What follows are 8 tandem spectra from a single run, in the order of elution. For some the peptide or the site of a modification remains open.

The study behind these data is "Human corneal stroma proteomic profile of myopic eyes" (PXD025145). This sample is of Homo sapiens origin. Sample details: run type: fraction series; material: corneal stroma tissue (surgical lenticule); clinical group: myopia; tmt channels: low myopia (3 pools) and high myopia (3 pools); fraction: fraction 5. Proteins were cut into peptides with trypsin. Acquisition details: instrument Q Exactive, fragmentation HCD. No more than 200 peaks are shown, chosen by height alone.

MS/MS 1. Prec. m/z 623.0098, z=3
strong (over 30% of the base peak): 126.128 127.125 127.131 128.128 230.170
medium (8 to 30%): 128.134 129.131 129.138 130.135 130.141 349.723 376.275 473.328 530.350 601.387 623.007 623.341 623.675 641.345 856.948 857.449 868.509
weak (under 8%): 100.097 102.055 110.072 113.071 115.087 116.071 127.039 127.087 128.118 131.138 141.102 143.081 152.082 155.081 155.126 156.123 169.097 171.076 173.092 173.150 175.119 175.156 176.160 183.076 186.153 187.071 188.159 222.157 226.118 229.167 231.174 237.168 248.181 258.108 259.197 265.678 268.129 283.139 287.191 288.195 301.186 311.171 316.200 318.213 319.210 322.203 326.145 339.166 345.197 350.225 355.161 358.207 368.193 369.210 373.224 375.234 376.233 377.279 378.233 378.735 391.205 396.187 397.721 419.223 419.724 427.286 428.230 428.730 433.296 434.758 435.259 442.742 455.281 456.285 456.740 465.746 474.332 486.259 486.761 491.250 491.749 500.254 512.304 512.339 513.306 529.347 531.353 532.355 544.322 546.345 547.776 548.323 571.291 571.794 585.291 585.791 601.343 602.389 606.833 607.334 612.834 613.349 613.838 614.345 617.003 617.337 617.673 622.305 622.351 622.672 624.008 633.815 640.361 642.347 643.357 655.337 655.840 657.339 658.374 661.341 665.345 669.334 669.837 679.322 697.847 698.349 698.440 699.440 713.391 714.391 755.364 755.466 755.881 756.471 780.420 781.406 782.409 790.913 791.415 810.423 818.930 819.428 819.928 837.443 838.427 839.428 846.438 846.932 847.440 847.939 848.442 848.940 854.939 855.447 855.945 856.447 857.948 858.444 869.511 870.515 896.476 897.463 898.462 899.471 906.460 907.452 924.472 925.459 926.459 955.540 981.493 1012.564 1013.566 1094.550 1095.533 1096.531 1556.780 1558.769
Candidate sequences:
#1 (tmt)-GPN(deam)GPQGPTGFPGPK(tmt) - 25%
Peak labels: 128.128 tag reporter; 126.128 tag reporter; 127.131 tag reporter; 230.170 intact tag; 127.125 tag reporter; 129.131 tag reporter; 623.341 p+++ isotope; 623.007 p+++; 128.134 tag reporter; 530.350 y(3); 130.135 tag reporter; 130.141 tag reporter; 129.138 tag reporter; 473.328 y(2); 623.675 p+++ 2nd isotope; 376.275 y(1); 287.191 b(1); 531.353 y(3) isotope; 259.197 a(1); 838.427 b(7); 474.332 y(2) isotope; 624.008 p+++ 3rd isotope; 231.174 intact tag isotope; 781.406 b(6); 237.168 y(2)++; 617.003 p-H2O+++; 1012.564 y(8)-NH3; 839.428 b(7) isotope; 283.139 GPQ internal; 617.337 p-H2O+++ isotope; 782.409 b(6) isotope; 377.279 y(1) isotope; 791.415 y(14)++ isotope; 617.673 p-H2O+++ 2nd isotope; 1013.566 y(8)-NH3 isotope; 790.913 y(14)++; 131.138 tag reporter; 532.355 y(3) 2nd isotope; 288.195 b(1) isotope; 512.339 y(3)-H2O; 265.678 y(3)++

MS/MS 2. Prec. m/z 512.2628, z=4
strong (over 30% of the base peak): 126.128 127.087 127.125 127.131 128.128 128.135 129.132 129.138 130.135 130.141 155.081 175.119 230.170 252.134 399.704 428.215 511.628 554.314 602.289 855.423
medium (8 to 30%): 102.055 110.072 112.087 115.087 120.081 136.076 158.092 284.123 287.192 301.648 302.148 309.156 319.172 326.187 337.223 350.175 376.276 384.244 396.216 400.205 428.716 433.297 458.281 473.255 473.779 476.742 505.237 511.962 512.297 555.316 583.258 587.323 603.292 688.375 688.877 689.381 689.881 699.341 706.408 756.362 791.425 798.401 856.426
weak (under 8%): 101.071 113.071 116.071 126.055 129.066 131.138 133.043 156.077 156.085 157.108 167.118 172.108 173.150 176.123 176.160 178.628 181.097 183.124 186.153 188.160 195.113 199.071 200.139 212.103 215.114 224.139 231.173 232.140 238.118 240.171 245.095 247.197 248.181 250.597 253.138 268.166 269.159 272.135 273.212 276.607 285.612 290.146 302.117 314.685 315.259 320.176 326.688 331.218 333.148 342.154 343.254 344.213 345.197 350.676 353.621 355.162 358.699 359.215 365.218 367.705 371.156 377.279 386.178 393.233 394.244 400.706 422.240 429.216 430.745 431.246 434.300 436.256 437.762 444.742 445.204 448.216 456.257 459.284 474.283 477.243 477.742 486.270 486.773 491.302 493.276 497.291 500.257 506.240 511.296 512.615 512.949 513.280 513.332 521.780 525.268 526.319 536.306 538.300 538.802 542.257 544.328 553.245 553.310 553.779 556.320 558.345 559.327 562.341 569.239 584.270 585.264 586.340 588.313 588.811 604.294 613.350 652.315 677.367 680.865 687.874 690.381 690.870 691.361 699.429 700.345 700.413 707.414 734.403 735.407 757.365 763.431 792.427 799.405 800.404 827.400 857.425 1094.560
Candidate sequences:
#1 (tmt)-GPP(ox)GPM(ox)GPPGLAGPPGESGR - 70%
Peak labels: 602.289 y(6); 554.314 b(4); 230.170 intact tag; 130.135 tag reporter; 126.128 tag reporter; 129.132 tag reporter; 128.128 tag reporter; 129.138 tag reporter; 130.141 tag reporter; 127.125 tag reporter; 127.131 tag reporter; 128.135 tag reporter; 855.423 b(7); 175.119 y(1); 252.134 GPP internal; 350.175 y(7)++; 603.292 y(6) isotope; 505.237 y(5); 301.648 y(6)++; 319.172 y(3); 287.192 b(1); 798.401 b(6); 555.316 b(4) isotope; 856.426 b(7) isotope; 309.156 GPPG internal; 791.425 b(7)-CH4SO; 158.092 y(1)-NH3; 112.087 immonium R-NH3; 699.341 y(7); 756.362 y(8); 302.148 y(6)++ isotope; 102.055 immonium E; 384.244 b(2); 284.123 PGE internal; 350.676 y(7)++ isotope; 734.403 b(6)-CH4SO; 526.319 a(4); 799.405 b(6) isotope; 827.400 y(9); 585.264 y(6)-NH3; 506.240 y(5) isotope; 448.216 y(4); 792.427 b(7)-CH4SO isotope; 365.218 PPGL internal; 857.425 b(7) 2nd isotope; 302.117 GPM(ox) internal; 232.140 y(2); 231.173 intact tag isotope; 604.294 y(6) 2nd isotope; 253.138 GPP internal isotope; 493.276 PPGLAG internal; 757.365 y(8) isotope; 700.345 y(7) isotope; 215.114 y(2)-NH3; 371.156 PGES internal; 268.166 PGL internal; 553.245 PM(ox)GPPG internal; 497.291 b(3); 157.108 y(1)-H2O; 735.407 b(6)-CH4SO isotope; 556.320 b(4) 2nd isotope; 131.138 tag reporter; 569.239 PP(ox)GPM(ox)G internal; 1094.560 y(12); 176.123 y(1) isotope; 800.404 b(6) 2nd isotope; 536.306 b(4)-H2O; 320.176 y(3) isotope; 436.256 PPGLA internal

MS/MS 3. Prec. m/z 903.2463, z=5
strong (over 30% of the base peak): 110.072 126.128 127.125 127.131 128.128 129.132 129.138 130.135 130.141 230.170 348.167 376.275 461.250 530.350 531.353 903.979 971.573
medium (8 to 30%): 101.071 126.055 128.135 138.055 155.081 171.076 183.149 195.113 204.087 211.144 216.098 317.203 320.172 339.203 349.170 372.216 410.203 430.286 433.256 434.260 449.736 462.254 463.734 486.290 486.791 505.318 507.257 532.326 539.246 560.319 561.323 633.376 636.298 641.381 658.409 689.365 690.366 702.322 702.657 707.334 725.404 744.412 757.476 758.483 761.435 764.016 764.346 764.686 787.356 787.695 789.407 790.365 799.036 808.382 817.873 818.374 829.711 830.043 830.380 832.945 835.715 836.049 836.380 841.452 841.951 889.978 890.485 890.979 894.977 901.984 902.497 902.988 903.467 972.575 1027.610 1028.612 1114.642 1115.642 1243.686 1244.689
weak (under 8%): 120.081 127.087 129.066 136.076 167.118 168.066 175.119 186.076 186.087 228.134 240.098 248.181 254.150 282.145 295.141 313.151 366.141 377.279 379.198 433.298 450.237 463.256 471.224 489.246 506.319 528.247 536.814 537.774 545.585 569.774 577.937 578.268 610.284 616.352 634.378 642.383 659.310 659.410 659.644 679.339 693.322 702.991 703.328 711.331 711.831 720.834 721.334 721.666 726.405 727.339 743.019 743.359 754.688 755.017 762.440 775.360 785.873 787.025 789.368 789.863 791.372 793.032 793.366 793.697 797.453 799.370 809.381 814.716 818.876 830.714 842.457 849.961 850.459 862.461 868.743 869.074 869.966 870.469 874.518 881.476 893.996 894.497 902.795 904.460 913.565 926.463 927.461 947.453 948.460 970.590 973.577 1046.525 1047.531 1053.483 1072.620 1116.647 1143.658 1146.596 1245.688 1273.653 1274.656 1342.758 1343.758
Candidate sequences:
#1 (tmt)-SLPM(ox)DHPDSSQHGPPFEGQSQVQPPPSQEATPLQQEK(tmt) via the M+2 peak - 80%
#2 (tmt)-SLP(ox)MDHPDSSQHGPPFEGQSQVQPPPSQEATPLQQEK(tmt) via the M+2 peak - 15%
The fragments leave the site open.
Organism: Homo sapiens
Peak labels under the best match: 971.573 y(6); 376.275 y(1); 110.072 immonium H; 230.170 intact tag; 128.128 tag reporter; 129.138 tag reporter; 130.141 tag reporter; 130.135 tag reporter; 126.128 tag reporter; 127.125 tag reporter; 129.132 tag reporter; 127.131 tag reporter; 505.318 y(2); 128.135 tag reporter; 972.575 y(6) isotope; 486.290 y(6)++; 633.376 y(3); 101.071 immonium Q; 761.435 y(4); 841.452 y(13)++; 890.485 y(14)++ isotope; 889.978 y(14)++; 430.286 b(2); 725.404 b(5)-CH4SO; 841.951 y(13)++ isotope; 636.298 PPPSQE internal; 790.365 b(12)++ 2nd isotope; 818.374 b(13)++ isotope; 539.246 PPSQE internal; 836.049 b(21)+++ isotope; 764.686 b(19)+++ 2nd isotope; 410.203 PPSQ internal; 764.346 b(19)+++ isotope; 702.657 b(17)+++ isotope; 764.016 b(19)+++; 507.257 PPPSQ internal; 317.203 b(1); 486.791 y(6)++ isotope; 836.380 b(21)+++ 2nd isotope; 835.715 b(21)+++; 817.873 b(13)++; 372.216 y(4)-H2O++; 339.203 PLQ internal; 702.322 b(17)+++; 789.407 b(5); 463.734 b(6)++; 890.979 y(14)++ 2nd isotope; 832.945 y(13)-NH3++; 721.334 b(18)+++; 634.378 y(3) isotope; 610.284 b(15)+++; 874.518 y(5); 793.032 b(20)+++; 377.279 y(1) isotope; 869.074 b(22)+++ isotope; 926.463 b(6); 569.774 b(8)++; 1072.620 y(7); 282.145 PPS internal; 720.834 b(11)++; 702.991 b(17)+++ 2nd isotope; 818.876 b(13)++ 2nd isotope; 659.310 b(16)+++; 793.366 b(20)+++ isotope; 789.368 b(12)++; 506.319 y(2) isotope; 726.405 b(5)-CH4SO isotope; 793.697 b(20)+++ 2nd isotope; 545.585 b(13)+++; 762.440 y(4) isotope; 536.814 y(7)++; 379.198 PPPS internal; 313.151 PSQ internal; 616.352 y(3)-NH3; 721.666 b(18)+++ isotope; 973.577 y(6) 2nd isotope; 120.081 immonium F; 659.644 b(16)+++ isotope; 528.247 PPFEG internal; 789.863 b(12)++ isotope; 295.141 PSQ-H2O internal; 862.461 b(6)-CH4SO; 842.457 y(13)++ 2nd isotope; 1143.658 y(8); 703.328 b(17)+++ 3rd isotope; 927.461 b(6) isotope; 577.937 b(14)+++; 868.743 b(22)+++; 578.268 b(14)+++ isotope; 471.224 PPFE internal

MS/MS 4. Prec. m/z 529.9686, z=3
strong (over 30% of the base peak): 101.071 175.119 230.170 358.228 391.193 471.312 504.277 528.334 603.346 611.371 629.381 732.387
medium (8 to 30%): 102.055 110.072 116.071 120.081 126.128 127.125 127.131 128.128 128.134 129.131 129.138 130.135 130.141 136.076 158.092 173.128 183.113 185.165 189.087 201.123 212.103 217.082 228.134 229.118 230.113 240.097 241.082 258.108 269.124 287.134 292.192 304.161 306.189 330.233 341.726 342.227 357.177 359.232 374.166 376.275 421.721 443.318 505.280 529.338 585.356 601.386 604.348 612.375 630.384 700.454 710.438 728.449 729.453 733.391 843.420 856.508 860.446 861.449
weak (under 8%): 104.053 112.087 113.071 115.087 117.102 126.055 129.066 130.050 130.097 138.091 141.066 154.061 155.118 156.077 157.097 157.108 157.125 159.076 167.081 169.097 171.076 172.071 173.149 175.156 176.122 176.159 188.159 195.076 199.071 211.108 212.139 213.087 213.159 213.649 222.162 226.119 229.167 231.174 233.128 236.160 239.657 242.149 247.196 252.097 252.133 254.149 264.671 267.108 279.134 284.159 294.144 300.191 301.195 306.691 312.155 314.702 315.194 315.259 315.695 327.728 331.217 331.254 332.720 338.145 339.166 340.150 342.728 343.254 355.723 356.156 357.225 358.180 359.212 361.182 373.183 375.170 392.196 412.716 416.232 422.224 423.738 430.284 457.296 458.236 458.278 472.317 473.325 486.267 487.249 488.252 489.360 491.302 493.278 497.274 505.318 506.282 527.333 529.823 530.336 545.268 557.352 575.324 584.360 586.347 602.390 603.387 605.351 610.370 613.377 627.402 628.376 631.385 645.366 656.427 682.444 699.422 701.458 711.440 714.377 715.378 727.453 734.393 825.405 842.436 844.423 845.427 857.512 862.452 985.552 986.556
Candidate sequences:
#1 (tmt)-QLGTVQQ(deam)VISER - 99%
PTMs: a TMT 6/10/11-plex tag on the N-terminus and deamidation on Q7; Chemical formula: C65[13C]4H119N18[15N]O23; Monoisotopic mass: 1586.8831 Da; Error: +0.6 ppm; Backbone bonds with an ion: 11 of 11; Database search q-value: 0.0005; Organism: Homo sapiens
Peak labels: 629.381 b(4); 358.228 b(1); 175.119 y(1); 504.277 y(4); 528.334 b(3); 611.371 b(4)-H2O; 391.193 y(3); 603.346 y(5); 230.170 intact tag; 732.387 y(6); 101.071 immonium Q; 471.312 b(2); 630.384 b(4) isotope; 601.386 a(4); 728.449 b(5); 127.125 tag reporter; 129.131 tag reporter; 860.446 y(7); 126.128 tag reporter; 374.166 y(3)-NH3; 130.141 tag reporter; 128.128 tag reporter; 158.092 y(1)-NH3; 128.134 tag reporter; 258.108 QQ(deam) internal; 127.131 tag reporter; 217.082 SE internal; 330.233 a(1); 843.420 y(7)-NH3; 129.138 tag reporter; 102.055 immonium E; 612.375 b(4)-H2O isotope; 201.123 TV internal; 130.135 tag reporter; 505.280 y(4) isotope; 529.338 b(3) isotope; 733.391 y(6) isotope; 421.721 y(7)-H2O++; 604.348 y(5) isotope; 861.449 y(7) isotope; 185.165 VI-CO internal; 228.134 VQ internal; 700.454 a(5); 710.438 b(5)-H2O; 173.128 TV-CO internal; 304.161 y(2); 183.113 TV-H2O internal; 229.118 Q(deam)V internal; 856.508 b(6); 357.177 VQQ(deam) internal; 189.087 SE-CO internal; 359.232 b(1) isotope; 230.113 QQ(deam)-CO internal; 287.134 y(2)-NH3; 443.318 a(2); 729.453 b(5) isotope; 141.066 GT-H2O internal; 714.377 y(6)-H2O; 487.249 y(4)-NH3; 392.196 y(3) isotope; 602.390 a(4) isotope; 112.087 immonium R-NH3; 844.423 y(7)-NH3 isotope; 472.317 b(2) isotope; 842.436 y(7)-H2O; 985.552 b(7); 176.122 y(1) isotope; 213.159 VI internal; 631.385 b(4) 2nd isotope; 857.512 b(6) isotope; 711.440 b(5)-H2O isotope; 159.076 GT internal; 486.267 y(4)-H2O; 422.224 y(7)-H2O++ isotope; 734.393 y(6) 2nd isotope; 986.556 b(7) isotope; 701.458 a(5) isotope; 231.174 intact tag isotope; 375.170 y(3)-NH3 isotope; 613.377 b(4)-H2O 2nd isotope; 358.180 VQQ(deam) internal isotope; 715.378 y(6)-H2O isotope; 506.282 y(4) 2nd isotope; 862.452 y(7) 2nd isotope; 199.071 SE-H2O internal; 845.427 y(7)-NH3 2nd isotope; 605.351 y(5) 2nd isotope; 157.108 y(1)-H2O; 473.325 b(2) 2nd isotope; 488.252 y(4)-NH3 isotope; 373.183 y(3)-H2O; 603.387 a(4) 2nd isotope; 300.191 VIS internal

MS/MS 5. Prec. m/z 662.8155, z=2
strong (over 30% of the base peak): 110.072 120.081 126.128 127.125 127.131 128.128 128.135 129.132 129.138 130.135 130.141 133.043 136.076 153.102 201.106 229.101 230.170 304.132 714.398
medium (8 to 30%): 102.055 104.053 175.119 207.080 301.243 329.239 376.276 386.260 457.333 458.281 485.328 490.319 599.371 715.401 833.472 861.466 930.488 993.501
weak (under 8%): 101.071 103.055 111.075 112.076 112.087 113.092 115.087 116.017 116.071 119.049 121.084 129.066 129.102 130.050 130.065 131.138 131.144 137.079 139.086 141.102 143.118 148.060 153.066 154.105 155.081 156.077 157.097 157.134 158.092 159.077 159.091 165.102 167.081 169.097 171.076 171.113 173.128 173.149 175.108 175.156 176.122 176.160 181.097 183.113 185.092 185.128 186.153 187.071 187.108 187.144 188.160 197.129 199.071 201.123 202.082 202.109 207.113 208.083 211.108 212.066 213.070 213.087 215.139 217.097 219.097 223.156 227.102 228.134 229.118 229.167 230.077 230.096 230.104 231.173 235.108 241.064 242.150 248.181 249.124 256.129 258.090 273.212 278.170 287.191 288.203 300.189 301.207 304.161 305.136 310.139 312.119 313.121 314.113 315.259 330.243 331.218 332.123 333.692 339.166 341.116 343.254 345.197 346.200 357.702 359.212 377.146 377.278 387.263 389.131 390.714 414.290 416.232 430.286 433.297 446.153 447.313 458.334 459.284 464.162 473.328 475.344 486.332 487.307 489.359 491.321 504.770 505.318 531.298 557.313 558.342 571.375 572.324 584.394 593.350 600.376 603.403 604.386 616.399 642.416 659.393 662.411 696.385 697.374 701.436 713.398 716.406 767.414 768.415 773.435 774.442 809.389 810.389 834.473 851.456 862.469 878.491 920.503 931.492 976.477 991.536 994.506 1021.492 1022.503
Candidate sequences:
#1 (tmt)-VGVNDFC(cam)PMG - 99%
PTMs: a TMT 6/10/11-plex tag on the N-terminus and carbamidomethylation on C7; Chemical formula: C54[13C]4H90N13[15N]O17S2; Monoisotopic mass: 1323.6154 Da; Error: +0.8 ppm; Backbone bonds with an ion: 8 of 9; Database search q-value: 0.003; Organism: Homo sapiens; Peptide ends: one end was not made by the enzyme
Peak labels: 714.398 b(5); 120.081 immonium F; 230.170 intact tag; 128.128 tag reporter; 304.132 y(3); 127.125 tag reporter; 130.135 tag reporter; 129.132 tag reporter; 130.141 tag reporter; 126.128 tag reporter; 129.138 tag reporter; 128.135 tag reporter; 133.043 immonium C(cam); 127.131 tag reporter; 715.401 b(5) isotope; 386.260 b(2); 207.080 y(2); 329.239 b(1); 485.328 b(3); 861.466 b(6); 599.371 b(4); 993.501 a(7); 301.243 a(1); 104.053 immonium M; 457.333 a(3); 833.472 a(6); 994.506 a(7) isotope; 121.084 immonium F isotope; 862.469 b(6) isotope; 231.173 intact tag isotope; 1021.492 b(7); 486.332 b(3) isotope; 389.131 C(cam)PM internal; 305.136 y(3) isotope; 387.263 b(2) isotope; 600.376 b(4) isotope; 834.473 a(6) isotope; 1022.503 b(7) isotope; 716.406 b(5) 2nd isotope; 697.374 b(5)-NH3; 458.334 a(3) isotope; 330.243 b(1) isotope; 571.375 a(4); 208.083 y(2) isotope; 131.138 tag reporter; 446.153 y(4)-H2O; 131.144 tag reporter; 464.162 y(4); 696.385 b(5)-H2O; 377.146 NDF internal

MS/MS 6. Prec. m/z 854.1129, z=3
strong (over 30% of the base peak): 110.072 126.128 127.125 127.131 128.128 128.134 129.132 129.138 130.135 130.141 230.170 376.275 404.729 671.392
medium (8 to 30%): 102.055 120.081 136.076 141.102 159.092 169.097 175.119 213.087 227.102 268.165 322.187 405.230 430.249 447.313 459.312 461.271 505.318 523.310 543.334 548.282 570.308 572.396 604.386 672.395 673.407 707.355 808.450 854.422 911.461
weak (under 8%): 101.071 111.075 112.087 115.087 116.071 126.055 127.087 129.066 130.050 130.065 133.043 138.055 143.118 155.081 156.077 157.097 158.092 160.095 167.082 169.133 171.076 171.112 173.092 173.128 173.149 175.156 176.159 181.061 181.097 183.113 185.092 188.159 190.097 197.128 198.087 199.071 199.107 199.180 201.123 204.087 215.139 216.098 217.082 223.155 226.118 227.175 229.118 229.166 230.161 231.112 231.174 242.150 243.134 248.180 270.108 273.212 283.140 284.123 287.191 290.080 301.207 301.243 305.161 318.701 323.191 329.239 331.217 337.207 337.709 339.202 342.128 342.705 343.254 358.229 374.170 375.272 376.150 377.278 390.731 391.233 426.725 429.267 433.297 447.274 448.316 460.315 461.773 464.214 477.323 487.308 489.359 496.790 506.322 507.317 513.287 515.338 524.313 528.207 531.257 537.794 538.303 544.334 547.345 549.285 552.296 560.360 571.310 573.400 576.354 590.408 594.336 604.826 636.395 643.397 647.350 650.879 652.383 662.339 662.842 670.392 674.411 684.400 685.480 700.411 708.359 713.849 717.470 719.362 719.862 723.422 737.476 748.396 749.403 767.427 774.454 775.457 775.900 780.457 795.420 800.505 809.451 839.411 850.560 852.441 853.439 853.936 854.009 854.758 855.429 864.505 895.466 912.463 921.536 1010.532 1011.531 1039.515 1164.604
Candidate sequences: unidentified

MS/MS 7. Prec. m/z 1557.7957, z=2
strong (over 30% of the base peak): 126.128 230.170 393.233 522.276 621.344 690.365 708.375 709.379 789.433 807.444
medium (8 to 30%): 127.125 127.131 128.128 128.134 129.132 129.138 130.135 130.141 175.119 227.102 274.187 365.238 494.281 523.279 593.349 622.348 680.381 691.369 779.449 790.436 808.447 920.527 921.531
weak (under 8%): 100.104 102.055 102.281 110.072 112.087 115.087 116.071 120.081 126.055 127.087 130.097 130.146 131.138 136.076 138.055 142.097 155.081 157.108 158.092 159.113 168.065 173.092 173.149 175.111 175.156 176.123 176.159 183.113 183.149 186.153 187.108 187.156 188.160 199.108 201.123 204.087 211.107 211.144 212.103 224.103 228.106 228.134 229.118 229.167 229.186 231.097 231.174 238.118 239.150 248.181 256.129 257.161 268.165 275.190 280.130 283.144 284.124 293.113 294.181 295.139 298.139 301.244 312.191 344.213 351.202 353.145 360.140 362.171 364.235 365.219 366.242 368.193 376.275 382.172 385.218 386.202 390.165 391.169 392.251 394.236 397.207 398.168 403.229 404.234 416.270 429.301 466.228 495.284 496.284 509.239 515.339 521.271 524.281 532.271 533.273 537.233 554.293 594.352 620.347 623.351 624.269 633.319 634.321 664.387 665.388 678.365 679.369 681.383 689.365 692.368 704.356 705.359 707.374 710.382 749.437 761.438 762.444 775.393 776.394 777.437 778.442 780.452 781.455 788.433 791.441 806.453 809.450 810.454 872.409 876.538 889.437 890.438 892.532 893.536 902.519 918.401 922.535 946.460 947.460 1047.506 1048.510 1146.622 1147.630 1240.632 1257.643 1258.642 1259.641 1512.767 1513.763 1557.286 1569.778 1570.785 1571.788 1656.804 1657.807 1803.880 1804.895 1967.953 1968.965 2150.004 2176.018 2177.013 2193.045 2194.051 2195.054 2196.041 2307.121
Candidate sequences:
#1 (tmt)-YEVSVIPEYFSGPGTPLTGNAATEEVR via the M+2 peak - 99%
PTMs: a TMT 6/10/11-plex tag on the N-terminus; Chemical formula: C137[13C]4H215N32[15N]O46; Monoisotopic mass: 3111.5604 Da; Backbone bonds with an ion: 22 of 26; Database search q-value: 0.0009; Organism: Homo sapiens
Peak labels: 708.375 b(4); 522.276 b(2); 230.170 intact tag; 807.444 b(5); 621.344 b(3); 789.433 b(5)-H2O; 393.233 b(1); 126.128 tag reporter; 709.379 b(4) isotope; 690.365 b(4)-H2O; 920.527 b(6); 127.125 tag reporter; 127.131 tag reporter; 128.128 tag reporter; 130.135 tag reporter; 808.447 b(5) isotope; 494.281 a(2); 130.141 tag reporter; 129.132 tag reporter; 129.138 tag reporter; 779.449 a(5); 128.134 tag reporter; 175.119 y(1); 365.238 a(1); 523.279 b(2) isotope; 274.187 y(2); 593.349 a(3); 921.531 b(6) isotope; 790.436 b(5)-H2O isotope; 227.102 PE internal; 622.348 b(3) isotope; 691.369 b(4)-H2O isotope; 680.381 a(4); 780.452 a(5) isotope; 2194.051 y(21) isotope; 1257.643 y(12); 394.236 b(1) isotope; 710.382 b(4) 2nd isotope; 390.165 PEY internal; 136.076 immonium Y; 403.229 y(3); 892.532 a(6); 495.284 a(2) isotope; 231.174 intact tag isotope; 1258.642 y(12) isotope; 2193.045 y(21); 199.108 TP internal; 594.352 a(3) isotope; 158.092 y(1)-NH3; 809.450 b(5) 2nd isotope; 366.242 a(1) isotope; 704.356 y(6); 922.535 b(6) 2nd isotope; 633.319 y(5); 2195.054 y(21) 2nd isotope; 775.393 y(7); 946.460 y(9); 681.383 a(4) isotope; 155.081 GP internal; 791.441 b(5)-H2O 2nd isotope; 1047.506 y(10); 120.081 immonium F; 893.536 a(6) isotope; 524.281 b(2) 2nd isotope; 183.149 IP-CO internal; 257.161 y(2)-NH3; 623.351 b(3) 2nd isotope; 112.087 immonium R-NH3; 532.271 y(4); 947.460 y(9) isotope; 1146.622 b(8); 275.190 y(2) isotope; 1048.510 y(10) isotope; 1513.763 y(15) isotope; 1656.804 y(17); 1569.778 y(16); 157.108 y(1)-H2O; 1657.807 y(17) isotope; 554.293 PLTGNA internal; 1570.785 y(16) isotope; 781.455 a(5) 2nd isotope; 211.144 IP internal; 889.437 y(8); 201.123 EV-CO internal; 872.409 y(8)-NH3; 391.169 PEY internal isotope; 1512.767 y(15); 238.118 PGT-H2O internal; 159.113 VS-CO internal; 211.107 EV-H2O internal; 902.519 b(6)-H2O; 312.191 TPL internal; 1259.641 y(12) 2nd isotope; 231.097 TE internal; 1803.880 y(18); 692.368 b(4)-H2O 2nd isotope; 1571.788 y(16) 2nd isotope; 294.181 TPL-H2O internal; 705.359 y(6) isotope; 127.087 GP-CO internal; 187.108 VS internal; 776.394 y(7) isotope; 2177.013 y(21)-NH3 isotope; 2176.018 y(21)-NH3; 229.118 EV internal; 385.218 y(3)-H2O; 2196.041 y(21) 3rd isotope; 537.233 PEYF internal; 102.055 immonium E; 176.123 y(1) isotope; 360.140 TEE internal; 890.438 y(8) isotope; 228.106 PE internal isotope; 293.113 EY internal; 404.234 y(3) isotope; 212.103 GPG internal; 256.129 PGT internal; 1147.630 b(8) isotope; 173.092 AT internal; 131.138 tag reporter; 398.168 YFS internal; 634.321 y(5) isotope; 810.454 b(5) 3rd isotope; 533.273 y(4) isotope; 1804.895 y(18) isotope; 386.202 y(3)-NH3; 624.269 PEYFS internal; 130.146 tag reporter; 496.284 a(2) 2nd isotope

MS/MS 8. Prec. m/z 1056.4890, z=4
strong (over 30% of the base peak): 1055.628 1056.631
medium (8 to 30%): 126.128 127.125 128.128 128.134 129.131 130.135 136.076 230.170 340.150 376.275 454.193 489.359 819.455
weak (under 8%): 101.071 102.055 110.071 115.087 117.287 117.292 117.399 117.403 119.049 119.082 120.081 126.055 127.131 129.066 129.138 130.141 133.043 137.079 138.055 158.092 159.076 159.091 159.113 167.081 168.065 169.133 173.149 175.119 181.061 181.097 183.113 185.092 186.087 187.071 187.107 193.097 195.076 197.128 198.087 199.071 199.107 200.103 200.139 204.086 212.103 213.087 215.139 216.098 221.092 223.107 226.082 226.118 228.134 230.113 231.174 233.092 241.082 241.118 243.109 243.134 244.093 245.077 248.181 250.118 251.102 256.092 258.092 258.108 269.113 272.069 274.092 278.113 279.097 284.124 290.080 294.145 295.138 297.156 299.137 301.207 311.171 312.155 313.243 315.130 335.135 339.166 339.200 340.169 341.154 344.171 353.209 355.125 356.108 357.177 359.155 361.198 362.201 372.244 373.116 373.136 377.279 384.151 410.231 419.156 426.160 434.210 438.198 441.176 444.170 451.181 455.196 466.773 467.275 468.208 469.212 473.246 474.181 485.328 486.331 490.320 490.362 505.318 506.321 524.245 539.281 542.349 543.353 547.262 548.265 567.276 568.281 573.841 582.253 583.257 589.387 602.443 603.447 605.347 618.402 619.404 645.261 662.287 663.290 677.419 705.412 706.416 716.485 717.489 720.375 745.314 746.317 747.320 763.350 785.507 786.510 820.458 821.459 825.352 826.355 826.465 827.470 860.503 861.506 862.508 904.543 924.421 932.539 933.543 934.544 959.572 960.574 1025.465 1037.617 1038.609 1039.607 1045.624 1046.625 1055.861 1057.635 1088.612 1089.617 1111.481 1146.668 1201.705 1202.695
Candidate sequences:
#1 (tmt)-AALGYNILTQEDAQSVYDASYYGGQC(cam)ETVYN(deam)GEWR via the M+1 peak - 90%
PTMs: a TMT 6/10/11-plex tag on the N-terminus, carbamidomethylation on C26 and deamidation on N31; Chemical formula: C183[13C]4H270N45[15N]O64S; Monoisotopic mass: 4220.9112 Da; Backbone bonds with an ion: 16 of 34; Organism: Homo sapiens
Peak labels: 136.076 immonium Y; 230.170 intact tag; 126.128 tag reporter; 819.455 b(6); 129.131 tag reporter; 128.134 tag reporter; 130.135 tag reporter; 127.125 tag reporter; 128.128 tag reporter; 127.131 tag reporter; 130.141 tag reporter; 129.138 tag reporter; 547.262 y(4); 361.198 y(2); 932.539 b(7); 542.349 b(4); 825.352 y(6); 175.119 y(1); 662.287 y(5); 705.412 b(5); 820.458 b(6) isotope; 485.328 b(3); 101.071 immonium Q; 1045.624 b(8); 933.543 b(7) isotope; 372.244 b(2); 133.043 immonium C(cam); 663.290 y(5) isotope; 159.091 immonium W; 278.113 YGG internal; 826.355 y(6) isotope; 548.265 y(4) isotope; 137.079 immonium Y isotope; 301.207 b(1); 344.171 y(2)-NH3; 1046.625 b(8) isotope; 158.092 y(1)-NH3; 102.055 immonium E; 706.416 b(5) isotope; 359.155 TQE internal; 821.459 b(6) 2nd isotope; 1146.668 b(9); 543.353 b(4) isotope; 243.109 GGQ internal; 924.421 y(7); 231.174 intact tag isotope; 362.201 y(2) isotope; 474.181 TQED internal; 1025.465 y(8); 934.544 b(7) 2nd isotope; 444.170 QEDA internal; 355.125 QED-H2O internal; 315.130 DAQ internal; 677.419 a(5); 904.543 a(7); 335.135 GYN internal; 645.261 y(5)-NH3; 373.136 QED internal; 486.331 b(3) isotope; 441.176 YYGG internal